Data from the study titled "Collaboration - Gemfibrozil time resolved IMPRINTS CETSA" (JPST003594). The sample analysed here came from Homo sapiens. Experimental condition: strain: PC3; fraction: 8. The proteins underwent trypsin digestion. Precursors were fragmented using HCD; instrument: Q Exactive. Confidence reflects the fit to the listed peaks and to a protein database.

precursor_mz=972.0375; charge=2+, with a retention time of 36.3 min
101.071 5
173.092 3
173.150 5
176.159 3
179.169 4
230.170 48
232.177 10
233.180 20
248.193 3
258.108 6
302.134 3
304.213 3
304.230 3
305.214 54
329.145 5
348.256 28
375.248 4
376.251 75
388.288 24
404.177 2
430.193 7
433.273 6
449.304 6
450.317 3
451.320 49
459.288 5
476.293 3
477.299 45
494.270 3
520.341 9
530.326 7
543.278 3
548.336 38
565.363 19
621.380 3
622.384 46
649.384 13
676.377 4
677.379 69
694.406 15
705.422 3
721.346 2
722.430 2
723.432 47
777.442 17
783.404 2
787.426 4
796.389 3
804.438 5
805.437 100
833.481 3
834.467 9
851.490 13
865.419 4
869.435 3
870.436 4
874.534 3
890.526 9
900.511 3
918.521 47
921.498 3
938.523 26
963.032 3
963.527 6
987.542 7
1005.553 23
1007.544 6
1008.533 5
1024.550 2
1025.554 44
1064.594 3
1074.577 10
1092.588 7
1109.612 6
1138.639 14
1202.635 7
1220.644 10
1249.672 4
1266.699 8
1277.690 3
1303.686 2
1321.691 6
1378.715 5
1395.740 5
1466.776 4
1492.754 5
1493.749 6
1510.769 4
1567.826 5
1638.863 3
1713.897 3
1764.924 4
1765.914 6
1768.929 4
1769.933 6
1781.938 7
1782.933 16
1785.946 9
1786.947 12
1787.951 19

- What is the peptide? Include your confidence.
  (+304.21)-ATAEQISSQTGNK(+304.21)
Est. probability: 0.99

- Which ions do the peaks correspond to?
  101.071 -> imm. Q | 173.092 -> int TA | 258.108 -> int EQ | 302.134 -> int TAE | 305.214 -> whole tag | 329.145 -> int AEQ | 348.256 -> a_1 | 376.251 -> b_1 | 404.177 -> int SSQT | 430.193 -> int TAEQ | 449.304 -> a_2 | 451.320 -> y_1 | 459.288 -> b_2-H2O | 477.299 -> b_2 | 520.341 -> a_3 | 530.326 -> b_3-H2O | 548.336 -> b_3 | 565.363 -> y_2 | 622.384 -> y_3 | 649.384 -> a_4 | 677.379 -> b_4 | 705.422 -> y_4-H2O | 723.432 -> y_4 | 777.442 -> a_5 | 787.426 -> b_5-H2O | 805.437 -> b_5 | 833.481 -> y_5-H2O | 834.467 -> y_5-NH3 | 851.490 -> y_5 | 890.526 -> a_6 | 900.511 -> b_6-H2O | 918.521 -> b_6 | 921.498 -> y_6-NH3 | 938.523 -> y_6 | 963.032 -> precursor-H2O 2+ | 963.527 -> precursor-NH3 2+ | 987.542 -> b_7-H2O | 1005.553 -> b_7 | 1007.544 -> y_7-H2O | 1008.533 -> y_7-NH3 | 1025.554 -> y_7 | 1064.594 -> a_8 | 1074.577 -> b_8-H2O | 1092.588 -> b_8 | 1138.639 -> y_8 | 1202.635 -> b_9-H2O | 1220.644 -> b_9 | 1249.672 -> y_9-NH3 | 1266.699 -> y_9 | 1303.686 -> b_10-H2O | 1321.691 -> b_10 | 1378.715 -> b_11 | 1395.740 -> y_10 | 1466.776 -> y_11 | 1492.754 -> b_12 | 1493.749 -> b_12 iso1 | 1567.826 -> y_12

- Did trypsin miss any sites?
  Missed cleavages: none.